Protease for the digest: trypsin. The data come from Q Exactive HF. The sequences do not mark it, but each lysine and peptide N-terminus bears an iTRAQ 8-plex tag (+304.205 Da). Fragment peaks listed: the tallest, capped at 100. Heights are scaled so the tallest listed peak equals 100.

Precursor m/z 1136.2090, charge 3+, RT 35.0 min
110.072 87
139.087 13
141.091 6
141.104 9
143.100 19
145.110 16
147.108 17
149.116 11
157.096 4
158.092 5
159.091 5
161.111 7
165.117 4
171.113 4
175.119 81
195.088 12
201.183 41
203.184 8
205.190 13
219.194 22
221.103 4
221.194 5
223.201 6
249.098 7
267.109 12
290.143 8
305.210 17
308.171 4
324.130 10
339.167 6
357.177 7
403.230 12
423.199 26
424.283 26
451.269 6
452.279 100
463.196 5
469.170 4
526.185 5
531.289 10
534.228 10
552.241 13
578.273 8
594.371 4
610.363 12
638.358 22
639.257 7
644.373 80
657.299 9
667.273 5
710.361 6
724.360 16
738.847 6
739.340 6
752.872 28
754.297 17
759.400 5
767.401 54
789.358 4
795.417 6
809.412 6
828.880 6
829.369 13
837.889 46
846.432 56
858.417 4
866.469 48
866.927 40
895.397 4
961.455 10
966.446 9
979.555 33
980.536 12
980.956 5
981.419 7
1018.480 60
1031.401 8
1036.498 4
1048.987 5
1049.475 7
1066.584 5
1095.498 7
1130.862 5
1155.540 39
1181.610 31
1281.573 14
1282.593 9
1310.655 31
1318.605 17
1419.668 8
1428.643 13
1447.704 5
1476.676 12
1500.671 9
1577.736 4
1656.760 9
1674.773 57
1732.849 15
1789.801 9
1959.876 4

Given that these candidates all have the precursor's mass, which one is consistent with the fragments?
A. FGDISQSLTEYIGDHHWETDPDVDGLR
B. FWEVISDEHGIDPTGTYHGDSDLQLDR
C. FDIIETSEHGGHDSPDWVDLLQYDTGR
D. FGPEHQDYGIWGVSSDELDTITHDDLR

B, sequence FWEVISDEHGIDPTGTYHGDSDLQLDR.

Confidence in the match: 99%
Identified fragments: 110.072 Imm-H, 158.092 y1-NH3, 159.091 Imm-W, 171.113 int. GI, 175.119 y1, 195.088 int. HG, 249.098 int. EH-H2O, 267.109 int. EH, 290.143 y2, 305.210 intact tag, 308.171 int. HGI, 324.130 int. EHG, 357.177 int. DLQ, 403.230 y3, 423.199 int. HGID, 424.283 a1, 452.279 b1, 469.170 int. SDEH, 531.289 y4, 578.273 y10²⁺, 610.363 a2, 638.358 b2, 644.373 y5, 657.299 int. PTGTYH, 724.360 b9²⁺, 738.847 y13²⁺, 752.872 b10²⁺, 759.400 y6, 767.401 b3, 789.358 y14²⁺, 809.412 b11²⁺, 828.880 y15-H2O²⁺, 829.369 y15-NH3²⁺, 837.889 y15²⁺, 846.432 y7, 866.469 b4, 866.927 b12²⁺, 895.397 y16²⁺, 961.455 y8, 979.555 b5, 1018.480 y9, 1048.987 y19²⁺, 1066.584 b6, 1155.540 y10, 1181.610 b7, 1310.655 b8, 1318.605 y11, 1447.704 b9, 1476.676 y13, 1577.736 y14, 1656.760 y15-H2O, 1674.773 y15, 1732.849 b12, 1789.801 y16